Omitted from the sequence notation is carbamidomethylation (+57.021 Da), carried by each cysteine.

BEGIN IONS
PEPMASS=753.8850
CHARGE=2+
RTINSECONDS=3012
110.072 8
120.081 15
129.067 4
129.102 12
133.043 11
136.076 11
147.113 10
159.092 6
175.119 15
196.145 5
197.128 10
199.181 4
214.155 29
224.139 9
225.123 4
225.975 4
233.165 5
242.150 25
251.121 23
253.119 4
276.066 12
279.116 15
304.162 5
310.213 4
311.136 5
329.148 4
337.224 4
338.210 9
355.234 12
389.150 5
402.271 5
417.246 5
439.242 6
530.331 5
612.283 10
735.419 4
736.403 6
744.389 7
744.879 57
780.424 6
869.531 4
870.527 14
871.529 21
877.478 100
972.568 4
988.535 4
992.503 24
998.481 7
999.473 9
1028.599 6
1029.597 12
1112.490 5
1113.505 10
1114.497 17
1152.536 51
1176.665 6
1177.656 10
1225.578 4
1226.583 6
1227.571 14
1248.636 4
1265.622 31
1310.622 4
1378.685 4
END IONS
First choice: QLICDPSYLIER, 0.99
Molecular formula: C66H107N17O21S
Precursor error: +0.4 ppm
Explained intensity: 58%
Backbone bonds with an ion: 9 of 11
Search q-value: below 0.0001
Source protein: Rab GDP dissociation inhibitor (LOC118300425, A0A8D3C1X4)
Location: 311-322
Organism: Scophthalmus maximus
Measured neutral mass: 1505.755 Da
Fragment assignments:
175.119  y1
304.162  y2
417.246  y3
530.331  y4
780.424  y6
877.478  y7
439.242  y7++
992.503  y8
1152.536  y9
1265.622  y10
242.150  b2
355.234  b3
224.139  b2-H2O
225.123  b2-NH3
337.224  b3-H2O
338.210  b3-NH3
612.283  b5-H2O
214.155  a2
744.879  p-H2O++
276.066  int. CD
389.150  int. ICD
133.043  imm C(cam)
136.076  imm Y

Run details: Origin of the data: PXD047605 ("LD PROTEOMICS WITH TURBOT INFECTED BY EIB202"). The specimen is from Scophthalmus maximus. Recorded for this sample: material: liver lipid droplets; time: 48 hours post-injection; treatment: PBS injection (control). The sample was digested using trypsin. These are HCD spectra acquired on Q Exactive HF.